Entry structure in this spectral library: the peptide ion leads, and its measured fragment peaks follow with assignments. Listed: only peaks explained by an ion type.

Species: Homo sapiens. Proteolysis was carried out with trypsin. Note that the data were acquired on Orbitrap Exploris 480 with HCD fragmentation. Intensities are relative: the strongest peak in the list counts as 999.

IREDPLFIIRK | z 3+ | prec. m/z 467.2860
120.08 799 = immonium F,
129.10 159 = y1-H2O,
147.11 75 = y1,
253.17 108 = b2-NH3,
257.63 185 = b4++,
306.16 95 = b5++,
416.30 298 = y3,
501.31 319 = y8++,
514.26 999 = b4,
529.38 482 = y4,
611.31 551 = b5,
676.45 860 = y5,
696.40 179 = a6,
724.40 384 = b6,
871.47 80 = b7
ID confidence: almost certain

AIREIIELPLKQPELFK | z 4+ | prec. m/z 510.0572
120.08 970 = immonium F,
129.10 684 = y1-H2O,
130.09 148 = y1-NH3,
147.11 289 = y1,
157.13 146 = a2,
183.15 498 = int(LP-CO),
211.14 188 = int(LP),
215.14 258 = int(EI-CO),
243.13 173 = int(EI),
294.18 192 = y2,
339.24 95 = int(PLK),
340.19 121 = int(ELP),
367.22 218 = y9+++,
407.27 105 = y3,
445.26 134 = y7++,
467.30 177 = int(PLKQ),
470.27 253 = b4,
550.33 848 = y9++,
555.36 220 = a5,
583.35 776 = b5,
633.36 576 = y5,
668.44 123 = a6,
696.44 334 = b6,
744.40 266 = y6-NH3,
761.42 147 = y6,
797.48 182 = a7,
825.48 999 = b7,
889.51 324 = y7,
938.56 104 = b8,
1099.65 104 = y9
ID confidence: almost certain

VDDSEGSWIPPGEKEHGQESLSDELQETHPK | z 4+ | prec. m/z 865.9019
129.10 191 = y1-H2O,
159.09 164 = immonium W,
187.11 166 = a2,
215.10 228 = b2,
244.17 378 = y2,
313.13 170 = int(GSW-H2O),
330.13 142 = b3,
331.14 143 = int(GSW),
482.27 154 = y4,
611.32 190 = y5,
739.37 275 = y6,
824.73 741 = y22+++,
852.46 163 = y7,
858.32 148 = b8-H2O,
876.33 144 = b8,
971.42 105 = b9-H2O,
981.50 132 = y8,
982.46 144 = y17++,
1039.46 114 = b19++,
1139.54 107 = y20++,
1183.56 296 = y10,
1188.07 264 = y21++,
1227.58 139 = y22-H2O++,
1236.57 999 = y22++
ID confidence: almost certain

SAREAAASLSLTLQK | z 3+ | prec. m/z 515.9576
129.10 999 = y1-H2O,
130.09 250 = y1-NH3,
147.11 419 = y1,
258.14 356 = y2-NH3,
275.17 192 = y2,
388.26 184 = y3,
489.30 293 = y4,
602.39 183 = y5,
629.34 191 = a7,
657.33 455 = b7,
689.42 816 = y6,
716.37 179 = a8,
726.35 484 = b8-H2O,
744.36 604 = b8
ID confidence: almost certain